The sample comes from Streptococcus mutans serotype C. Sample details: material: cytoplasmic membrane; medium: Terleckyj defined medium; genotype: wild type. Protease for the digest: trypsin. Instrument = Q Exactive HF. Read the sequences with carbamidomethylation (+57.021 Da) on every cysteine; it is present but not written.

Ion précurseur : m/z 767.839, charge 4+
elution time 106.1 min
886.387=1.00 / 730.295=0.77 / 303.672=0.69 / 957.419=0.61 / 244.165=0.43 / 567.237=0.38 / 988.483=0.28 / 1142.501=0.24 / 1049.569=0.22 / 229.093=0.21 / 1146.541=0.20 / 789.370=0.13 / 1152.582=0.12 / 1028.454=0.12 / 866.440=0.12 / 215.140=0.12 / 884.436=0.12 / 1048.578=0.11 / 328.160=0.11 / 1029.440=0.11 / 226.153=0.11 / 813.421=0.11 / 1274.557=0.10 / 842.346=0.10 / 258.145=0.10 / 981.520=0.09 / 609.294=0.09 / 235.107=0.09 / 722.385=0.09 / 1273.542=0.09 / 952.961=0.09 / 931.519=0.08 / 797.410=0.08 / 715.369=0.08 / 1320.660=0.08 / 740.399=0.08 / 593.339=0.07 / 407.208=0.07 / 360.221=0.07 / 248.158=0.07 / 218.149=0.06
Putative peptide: VSTHTTIGSFDFDNCLMNAAGVYCMTR
Reliability: fairly confident
Elemental formula: C129H198N36O43S4
Theoretical neutral mass: 3067.3296 Da
Matched intensity: 57%
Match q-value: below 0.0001
Protein match: Dihydroorotate dehydrogenase (pyrD, A0AAX1JZC7)
Location: 2-28
Precursor neutral mass: 3067.327 Da
Residues the ladder does not order: V1-I7, F10-D11, F12-L16, G21-V22, M25-R27
Peaks accounted for:
| m/z | ion |
|---|---|
| 215.140 | TI internal |
| 235.107 | SF internal |
| 258.145 | IGS internal |
| 407.208 | y3 |
| 567.237 | y4 |
| 609.294 | b6-H2O |
| 722.385 | b7-H2O |
| 730.295 | y5 |
| 740.399 | b7 |
| 797.410 | b8 |
| 866.440 | b9-H2O |
| 884.436 | b9 |
| 886.387 | y7 |
| 957.419 | y8 |
| 1028.454 | y9 |
| 1142.501 | y10 |
| 1146.541 | b11 |
| 1273.542 | y11 |
| 1274.557 | y11 M+1 |